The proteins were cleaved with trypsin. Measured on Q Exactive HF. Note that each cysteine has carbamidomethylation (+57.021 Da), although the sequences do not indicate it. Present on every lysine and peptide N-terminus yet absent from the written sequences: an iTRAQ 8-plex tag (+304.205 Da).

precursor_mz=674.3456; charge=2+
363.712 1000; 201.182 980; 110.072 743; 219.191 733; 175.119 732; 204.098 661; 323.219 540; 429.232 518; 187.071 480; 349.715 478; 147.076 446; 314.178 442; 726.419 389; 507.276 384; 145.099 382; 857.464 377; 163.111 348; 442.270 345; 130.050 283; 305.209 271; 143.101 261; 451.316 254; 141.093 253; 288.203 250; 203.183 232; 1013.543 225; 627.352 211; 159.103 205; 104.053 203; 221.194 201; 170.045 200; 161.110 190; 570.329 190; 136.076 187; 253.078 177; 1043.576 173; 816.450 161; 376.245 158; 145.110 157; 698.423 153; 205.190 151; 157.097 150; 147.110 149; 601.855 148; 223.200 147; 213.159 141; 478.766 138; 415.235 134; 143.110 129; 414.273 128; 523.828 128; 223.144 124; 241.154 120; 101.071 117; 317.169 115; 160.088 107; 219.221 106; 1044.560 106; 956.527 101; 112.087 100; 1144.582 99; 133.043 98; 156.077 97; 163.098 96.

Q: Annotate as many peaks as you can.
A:
* 101.071 = imm. Q
* 104.053 = imm. M
* 110.072 = imm. H
* 130.050 = y1-NH3
* 147.076 = y1
* 187.071 = y2-NH3
* 204.098 = y2
* 305.209 = tag ion
* 414.273 = a1
* 429.232 = b5++
* 442.270 = b1
* 478.766 = b6++
* 507.276 = b7++
* 570.329 = b2
* 627.352 = b3
* 698.423 = a4
* 726.419 = b4
* 857.464 = b5
* 956.527 = b6
* 1013.543 = b7
* 1144.582 = b8

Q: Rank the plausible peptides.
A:
#1 HQGVMVGMGQ, near certain, 99%

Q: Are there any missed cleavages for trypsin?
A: None.

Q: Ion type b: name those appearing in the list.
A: b1, b2, b3, b4, b5, b6, b7 and b8.

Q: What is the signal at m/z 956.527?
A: Peak m/z 956.527 -> b6: the first 6 residues (HQGVMV), charge 1+.

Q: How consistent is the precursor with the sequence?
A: The calculated m/z comes out at 674.3444, for an error of +1.8 ppm.